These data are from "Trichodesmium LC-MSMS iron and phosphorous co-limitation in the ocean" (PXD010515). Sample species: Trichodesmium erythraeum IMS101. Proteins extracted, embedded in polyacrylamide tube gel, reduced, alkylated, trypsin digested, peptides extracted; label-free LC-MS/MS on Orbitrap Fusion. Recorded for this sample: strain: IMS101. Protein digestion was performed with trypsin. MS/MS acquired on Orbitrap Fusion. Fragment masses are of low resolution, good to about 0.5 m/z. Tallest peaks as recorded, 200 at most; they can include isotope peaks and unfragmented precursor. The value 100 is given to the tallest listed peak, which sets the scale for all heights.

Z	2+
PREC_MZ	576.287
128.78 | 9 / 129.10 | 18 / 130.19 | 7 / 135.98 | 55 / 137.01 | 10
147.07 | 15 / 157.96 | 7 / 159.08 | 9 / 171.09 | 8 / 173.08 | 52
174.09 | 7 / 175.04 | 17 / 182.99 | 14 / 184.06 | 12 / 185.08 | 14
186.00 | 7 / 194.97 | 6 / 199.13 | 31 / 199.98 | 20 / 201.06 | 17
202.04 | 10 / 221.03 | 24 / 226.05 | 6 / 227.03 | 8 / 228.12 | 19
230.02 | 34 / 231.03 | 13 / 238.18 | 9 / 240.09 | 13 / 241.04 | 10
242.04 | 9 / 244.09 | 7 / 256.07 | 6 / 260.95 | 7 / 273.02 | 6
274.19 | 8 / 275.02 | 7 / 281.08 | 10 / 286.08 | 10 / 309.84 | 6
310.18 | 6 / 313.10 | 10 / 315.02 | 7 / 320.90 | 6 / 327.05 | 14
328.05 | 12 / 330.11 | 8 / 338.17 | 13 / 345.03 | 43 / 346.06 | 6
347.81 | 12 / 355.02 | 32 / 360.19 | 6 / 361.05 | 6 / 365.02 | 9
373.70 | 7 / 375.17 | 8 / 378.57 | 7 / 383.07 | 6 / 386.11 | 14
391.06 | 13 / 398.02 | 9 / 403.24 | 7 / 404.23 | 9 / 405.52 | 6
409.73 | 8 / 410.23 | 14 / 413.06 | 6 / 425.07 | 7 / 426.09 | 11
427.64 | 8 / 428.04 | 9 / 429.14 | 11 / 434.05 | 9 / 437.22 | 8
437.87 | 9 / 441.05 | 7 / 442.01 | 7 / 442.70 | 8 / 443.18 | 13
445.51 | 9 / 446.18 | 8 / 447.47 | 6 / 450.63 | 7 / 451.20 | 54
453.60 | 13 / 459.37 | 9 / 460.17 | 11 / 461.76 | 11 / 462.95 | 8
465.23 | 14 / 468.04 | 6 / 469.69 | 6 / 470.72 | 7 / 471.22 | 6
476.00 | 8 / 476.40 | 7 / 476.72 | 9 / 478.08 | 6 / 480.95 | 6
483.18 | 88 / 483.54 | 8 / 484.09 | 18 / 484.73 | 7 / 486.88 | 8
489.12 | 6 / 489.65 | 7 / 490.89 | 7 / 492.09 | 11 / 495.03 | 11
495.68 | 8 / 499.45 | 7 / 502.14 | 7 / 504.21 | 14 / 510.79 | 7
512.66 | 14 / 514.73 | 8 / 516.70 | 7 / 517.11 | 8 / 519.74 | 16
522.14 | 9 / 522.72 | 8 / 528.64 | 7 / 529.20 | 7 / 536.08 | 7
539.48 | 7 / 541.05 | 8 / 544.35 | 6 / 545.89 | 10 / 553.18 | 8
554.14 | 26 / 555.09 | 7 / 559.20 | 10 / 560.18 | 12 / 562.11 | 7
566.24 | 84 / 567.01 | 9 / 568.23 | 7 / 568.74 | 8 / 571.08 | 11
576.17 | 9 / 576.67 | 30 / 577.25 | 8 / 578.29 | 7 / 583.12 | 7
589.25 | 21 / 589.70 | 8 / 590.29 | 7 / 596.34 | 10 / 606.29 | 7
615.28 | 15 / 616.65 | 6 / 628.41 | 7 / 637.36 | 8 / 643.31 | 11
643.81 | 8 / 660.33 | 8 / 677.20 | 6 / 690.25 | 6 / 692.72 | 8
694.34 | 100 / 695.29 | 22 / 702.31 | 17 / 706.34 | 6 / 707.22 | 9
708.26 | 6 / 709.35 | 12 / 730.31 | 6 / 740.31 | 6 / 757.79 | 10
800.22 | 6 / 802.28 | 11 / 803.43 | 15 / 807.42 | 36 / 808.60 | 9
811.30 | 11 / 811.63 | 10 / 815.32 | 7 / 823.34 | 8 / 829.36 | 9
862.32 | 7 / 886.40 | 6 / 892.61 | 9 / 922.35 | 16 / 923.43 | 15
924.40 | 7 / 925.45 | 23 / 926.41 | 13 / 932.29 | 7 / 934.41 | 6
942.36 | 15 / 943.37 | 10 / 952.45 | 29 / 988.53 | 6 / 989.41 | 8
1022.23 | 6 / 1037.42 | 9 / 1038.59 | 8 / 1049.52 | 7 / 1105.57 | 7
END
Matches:
* NDDIKDLYR | 0.99
Modified residues: none
Calculated monoisotopic mass: 1150.5619 Da
Share of listed intensity explained: 21%
Backbone bonds with an ion: 8 of 8
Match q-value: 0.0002
Protein match: Fungal lipase-type domain-containing protein (Tery_3825, Q10Y05)
Residues whose order the peaks leave open: none
Fragment annotation: 694.34 [y5], 566.24 [y4], 135.98 [immonium Y], 451.20 [y3], 345.03 [b3], 807.42 [y6], 230.02 [b2], 695.29 [y5 iso1], 175.04 [y1], 327.05 [b3-H2O], 338.17 [y2], 347.81 [y5++], 808.60 [y6 iso1], 1037.42 [y8]